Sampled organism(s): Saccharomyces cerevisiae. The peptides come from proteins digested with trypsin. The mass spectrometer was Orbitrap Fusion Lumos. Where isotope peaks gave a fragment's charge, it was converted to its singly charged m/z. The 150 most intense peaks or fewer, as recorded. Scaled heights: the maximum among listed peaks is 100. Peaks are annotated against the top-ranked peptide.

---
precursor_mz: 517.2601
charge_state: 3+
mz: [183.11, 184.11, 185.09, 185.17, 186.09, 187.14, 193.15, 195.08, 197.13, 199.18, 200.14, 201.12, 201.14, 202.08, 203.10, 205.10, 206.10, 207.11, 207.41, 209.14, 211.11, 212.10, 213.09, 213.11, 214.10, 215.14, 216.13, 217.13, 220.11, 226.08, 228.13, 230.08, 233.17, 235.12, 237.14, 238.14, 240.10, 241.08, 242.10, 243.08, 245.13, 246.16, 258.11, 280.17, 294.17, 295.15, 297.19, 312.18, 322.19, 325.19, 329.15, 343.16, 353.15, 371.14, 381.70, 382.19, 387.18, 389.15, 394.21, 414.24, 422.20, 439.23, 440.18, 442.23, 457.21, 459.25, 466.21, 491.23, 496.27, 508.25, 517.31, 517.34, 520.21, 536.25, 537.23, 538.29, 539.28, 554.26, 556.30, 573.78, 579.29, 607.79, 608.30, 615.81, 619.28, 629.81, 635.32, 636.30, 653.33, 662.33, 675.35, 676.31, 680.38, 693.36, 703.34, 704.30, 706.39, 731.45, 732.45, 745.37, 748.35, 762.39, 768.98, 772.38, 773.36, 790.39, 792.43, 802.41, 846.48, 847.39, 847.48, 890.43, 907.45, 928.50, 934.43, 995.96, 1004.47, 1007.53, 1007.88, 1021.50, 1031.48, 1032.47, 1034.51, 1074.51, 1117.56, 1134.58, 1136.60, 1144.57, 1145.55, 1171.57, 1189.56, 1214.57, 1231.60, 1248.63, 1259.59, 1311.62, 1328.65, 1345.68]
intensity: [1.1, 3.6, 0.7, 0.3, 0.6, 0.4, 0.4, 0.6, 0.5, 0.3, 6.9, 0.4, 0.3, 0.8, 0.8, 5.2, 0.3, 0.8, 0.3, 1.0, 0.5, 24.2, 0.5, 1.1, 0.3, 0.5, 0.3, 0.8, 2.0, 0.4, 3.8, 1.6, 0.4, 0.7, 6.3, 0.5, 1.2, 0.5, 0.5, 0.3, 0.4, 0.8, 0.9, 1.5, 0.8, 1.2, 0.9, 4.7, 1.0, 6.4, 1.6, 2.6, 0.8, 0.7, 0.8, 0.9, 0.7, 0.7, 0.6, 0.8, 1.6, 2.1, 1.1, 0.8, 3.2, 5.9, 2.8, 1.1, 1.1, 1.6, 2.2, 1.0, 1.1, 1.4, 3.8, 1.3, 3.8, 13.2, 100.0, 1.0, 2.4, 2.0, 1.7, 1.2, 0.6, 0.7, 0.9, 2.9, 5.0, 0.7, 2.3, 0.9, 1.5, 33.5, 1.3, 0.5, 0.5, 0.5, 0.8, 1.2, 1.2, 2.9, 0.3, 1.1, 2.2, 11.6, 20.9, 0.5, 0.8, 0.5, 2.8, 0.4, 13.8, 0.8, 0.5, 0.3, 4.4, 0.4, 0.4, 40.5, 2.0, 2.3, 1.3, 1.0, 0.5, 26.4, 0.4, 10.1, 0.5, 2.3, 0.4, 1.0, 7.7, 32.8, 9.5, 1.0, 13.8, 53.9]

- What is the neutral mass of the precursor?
  The neutral mass is 1548.758 Da, from (m/z − 1.00728) × 3.

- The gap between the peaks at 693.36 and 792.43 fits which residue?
  With a residue mass of 99.07, valine (V) matches the gap of 99.07.

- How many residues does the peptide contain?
  13 amino acid residues.

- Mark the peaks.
  - 312.18: y2
- 459.25: y3
- 556.30: y4
- 693.36: y5
- 792.43: y6
- 907.45: y7
- 1021.50: y8
- 1134.58: y9
- 1248.63: y10
- 1345.68: y11
- 205.10: b2
- 294.17: y2-H2O
- 295.15: y2-NH3
- 538.29: y4-H2O
- 539.28: y4-NH3
- 890.43: y7-NH3
- 1004.47: y8-NH3
- 1117.56: y9-NH3
- 1231.60: y10-NH3
- 615.81: y10-H2O++
- 1328.65: y11-NH3
- 1074.51: b10-NH3
- 184.11: internal-PN-CO
- 200.14: internal-NI-CO
- 202.08: internal-ND-CO
- 209.14: internal-VH-CO
- 212.10: internal-PN
- 217.13: internal-FP-CO
- 228.13: internal-NI
- 230.08: internal-ND
- 235.12: internal-HP
- 237.14: internal-VH
- 245.13: internal-FP
- 325.19: internal-PNI
- 329.15: internal-NDV
- 343.16: internal-IND
- 382.19: internal-HPF
- 439.23: internal-PNIN
- 457.21: internal-NIND
- 466.21: internal-NDVH
- 554.26: internal-PNIND
- 653.33: internal-PNINDV
- 201.14: internal-NI-CO iso1
- 206.10: b2 iso1
- 213.11: internal-PN iso1
- 238.14: internal-VH iso1

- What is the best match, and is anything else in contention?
  - GFPNINDVHPFHR (prob. 99%)

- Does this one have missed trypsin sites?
  There are none.

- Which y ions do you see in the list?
  y2, y3, y4, y5, y6, y7, y8, y9, y10 and y11.

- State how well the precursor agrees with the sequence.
  Since the calculated m/z is 517.2601, the error works out to -0.1 ppm.